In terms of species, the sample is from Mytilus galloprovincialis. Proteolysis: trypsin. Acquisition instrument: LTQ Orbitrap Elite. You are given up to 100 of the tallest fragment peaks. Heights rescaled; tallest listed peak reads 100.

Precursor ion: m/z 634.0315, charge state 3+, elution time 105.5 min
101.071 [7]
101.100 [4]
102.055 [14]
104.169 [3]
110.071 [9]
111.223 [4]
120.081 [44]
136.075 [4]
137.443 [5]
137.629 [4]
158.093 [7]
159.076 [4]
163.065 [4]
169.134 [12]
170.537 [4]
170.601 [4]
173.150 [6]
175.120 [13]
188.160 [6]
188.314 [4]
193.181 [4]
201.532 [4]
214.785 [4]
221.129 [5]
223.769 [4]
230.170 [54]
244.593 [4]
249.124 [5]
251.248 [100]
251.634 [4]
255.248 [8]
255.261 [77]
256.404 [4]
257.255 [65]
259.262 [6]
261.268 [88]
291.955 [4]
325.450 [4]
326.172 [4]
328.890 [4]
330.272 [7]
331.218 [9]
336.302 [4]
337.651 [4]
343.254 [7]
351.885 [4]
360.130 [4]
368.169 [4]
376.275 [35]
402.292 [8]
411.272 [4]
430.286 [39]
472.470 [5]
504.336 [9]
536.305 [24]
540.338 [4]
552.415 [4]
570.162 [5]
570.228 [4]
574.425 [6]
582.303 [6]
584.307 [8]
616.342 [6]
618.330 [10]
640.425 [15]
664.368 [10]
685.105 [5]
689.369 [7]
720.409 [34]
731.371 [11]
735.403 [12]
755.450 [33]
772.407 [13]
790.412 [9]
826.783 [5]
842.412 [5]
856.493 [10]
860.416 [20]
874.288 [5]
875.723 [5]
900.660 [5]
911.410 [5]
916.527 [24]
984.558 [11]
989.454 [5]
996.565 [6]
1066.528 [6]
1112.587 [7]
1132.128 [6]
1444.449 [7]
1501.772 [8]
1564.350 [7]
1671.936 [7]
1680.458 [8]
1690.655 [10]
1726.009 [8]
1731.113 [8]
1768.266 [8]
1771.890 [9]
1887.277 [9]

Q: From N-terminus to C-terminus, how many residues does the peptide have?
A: It has 13 residues.

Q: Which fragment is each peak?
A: 230.170 [tag ion], 430.286 [b2+], 376.275 [y1+], 720.409 [y4+], 755.450 [b5+], 916.527 [y6+], 640.425 [b4+], 102.055 [imm E], 984.558 [b7+], 856.493 [b6+], 331.218 [b1+], 504.336 [y2+], 402.292 [a2+], 101.071 [imm Q]

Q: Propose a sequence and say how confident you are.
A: [TMT6plex]-TVPLDTQPVSEQK[TMT6plex]
Match probability: 0.99

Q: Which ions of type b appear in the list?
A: b1, b2, b4, b5, b6 and b7.